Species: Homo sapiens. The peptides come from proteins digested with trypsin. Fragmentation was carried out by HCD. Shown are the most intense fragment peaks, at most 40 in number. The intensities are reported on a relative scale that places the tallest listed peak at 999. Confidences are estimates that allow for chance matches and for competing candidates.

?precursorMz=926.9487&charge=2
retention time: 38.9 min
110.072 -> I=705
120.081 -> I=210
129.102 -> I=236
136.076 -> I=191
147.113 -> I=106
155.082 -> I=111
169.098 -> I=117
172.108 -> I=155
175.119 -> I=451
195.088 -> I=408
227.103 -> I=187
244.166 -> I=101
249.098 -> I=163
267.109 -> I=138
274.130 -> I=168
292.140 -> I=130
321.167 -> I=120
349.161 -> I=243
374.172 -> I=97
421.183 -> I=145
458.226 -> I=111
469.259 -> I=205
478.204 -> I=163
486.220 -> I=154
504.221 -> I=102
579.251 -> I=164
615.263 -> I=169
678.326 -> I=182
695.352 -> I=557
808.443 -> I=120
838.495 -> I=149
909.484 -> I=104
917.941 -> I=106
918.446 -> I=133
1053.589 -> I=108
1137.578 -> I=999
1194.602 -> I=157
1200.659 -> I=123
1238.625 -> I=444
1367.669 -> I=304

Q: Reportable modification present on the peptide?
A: No, nothing to report.

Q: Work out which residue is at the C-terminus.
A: Arginine (R).

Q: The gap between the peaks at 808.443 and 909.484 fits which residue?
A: The gap amounts to 101.041; the matching residue is threonine (T) at residue mass 101.048.

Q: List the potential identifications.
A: HGPGHETPMTIPEFFR
Certainty: near certain

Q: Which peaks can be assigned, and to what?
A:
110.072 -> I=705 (imm(H))
120.081 -> I=210 (imm(F))
129.102 -> I=236 (?)
136.076 -> I=191 (?)
147.113 -> I=106 (?)
155.082 -> I=111 (int(GP))
169.098 -> I=117 (?)
172.108 -> I=155 (?)
175.119 -> I=451 (y1)
195.088 -> I=408 (b2)
227.103 -> I=187 (int(PE))
244.166 -> I=101 (?)
249.098 -> I=163 (int(HE-H2O))
267.109 -> I=138 (int(HE))
274.130 -> I=168 (b3-H2O)
292.140 -> I=130 (b3)
321.167 -> I=120 (a4)
349.161 -> I=243 (b4)
374.172 -> I=97 (int(PEF))
421.183 -> I=145 (int(PGHE))
458.226 -> I=111 (a5)
469.259 -> I=205 (y3)
478.204 -> I=163 (?)
486.220 -> I=154 (b5)
504.221 -> I=102 (?)
579.251 -> I=164 (?)
615.263 -> I=169 (b6)
678.326 -> I=182 (y5-NH3)
695.352 -> I=557 (y5)
808.443 -> I=120 (y6)
838.495 -> I=149 (?)
909.484 -> I=104 (y7)
917.941 -> I=106 (prec-H2O^2)
918.446 -> I=133 (prec-H2O^2 iso1)
1053.589 -> I=108 (?)
1137.578 -> I=999 (y9)
1194.602 -> I=157 (?)
1200.659 -> I=123 (?)
1238.625 -> I=444 (y10)
1367.669 -> I=304 (y11)

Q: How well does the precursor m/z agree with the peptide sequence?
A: Taking 926.9436 as the calculated m/z, the error equals +5.5 ppm.

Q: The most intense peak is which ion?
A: The peak at m/z 1137.578 belongs to y9, i.e. the last 9 residues (PMTIPEFFR), charge 1+.